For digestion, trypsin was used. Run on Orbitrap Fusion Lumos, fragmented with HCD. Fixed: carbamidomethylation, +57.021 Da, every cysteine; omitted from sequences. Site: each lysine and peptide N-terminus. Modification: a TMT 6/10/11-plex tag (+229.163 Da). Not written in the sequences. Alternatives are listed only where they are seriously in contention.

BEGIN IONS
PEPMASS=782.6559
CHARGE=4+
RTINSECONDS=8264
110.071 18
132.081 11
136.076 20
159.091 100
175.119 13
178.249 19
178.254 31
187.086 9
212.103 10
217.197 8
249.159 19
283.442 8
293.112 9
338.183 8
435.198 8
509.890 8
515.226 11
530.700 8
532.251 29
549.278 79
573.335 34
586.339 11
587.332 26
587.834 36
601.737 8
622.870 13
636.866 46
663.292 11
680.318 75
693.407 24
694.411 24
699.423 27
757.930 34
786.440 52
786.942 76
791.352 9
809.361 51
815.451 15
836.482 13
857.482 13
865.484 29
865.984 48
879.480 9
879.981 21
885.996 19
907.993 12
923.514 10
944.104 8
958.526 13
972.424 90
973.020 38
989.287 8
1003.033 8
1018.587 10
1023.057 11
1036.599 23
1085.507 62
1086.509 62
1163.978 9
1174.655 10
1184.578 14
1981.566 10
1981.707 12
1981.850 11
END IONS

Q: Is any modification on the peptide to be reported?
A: Negative.

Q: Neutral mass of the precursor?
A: Neutral mass: 3126.594 Da; formula: (m/z − 1.00728) × 4.

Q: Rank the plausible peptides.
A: {"LNELHSLHVLEGWWVLYEMPNYR": "near certain"}

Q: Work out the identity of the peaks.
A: 110.071 = imm H | 136.076 = imm Y | 159.091 = imm W | 175.119 = y1 | 212.103 = PN internal | 293.112 = YE internal | 338.183 = y2 | 435.198 = y3-NH3 | 532.251 = y4-NH3 | 549.278 = y4 | 586.339 = b3 | 587.332 = b8(2+) | 587.834 = b8(2+) M+1 | 636.866 = b9(2+) | 663.292 = y5-NH3 | 680.318 = y5 | 693.407 = b10(2+) | 699.423 = b4 | 757.930 = b11(2+) | 786.440 = b12(2+) | 786.942 = b12(2+) M+1 | 791.352 = y6-H2O | 809.361 = y6 | 836.482 = b5 | 879.480 = b13(2+) | 923.514 = b6 | 972.424 = y7 | 1018.587 = b7-H2O | 1036.599 = b7 | 1085.507 = y8 | 1086.509 = y8 M+1 | 1184.578 = y9

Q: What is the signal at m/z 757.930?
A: m/z 757.930 is b11(2+): the first 11 residues (LNELHSLHVLE), charge 2+.

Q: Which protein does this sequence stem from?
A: Crystallin, gamma A (CRYGA, A0A452DIQ3, Bos taurus), residues 118 to 140.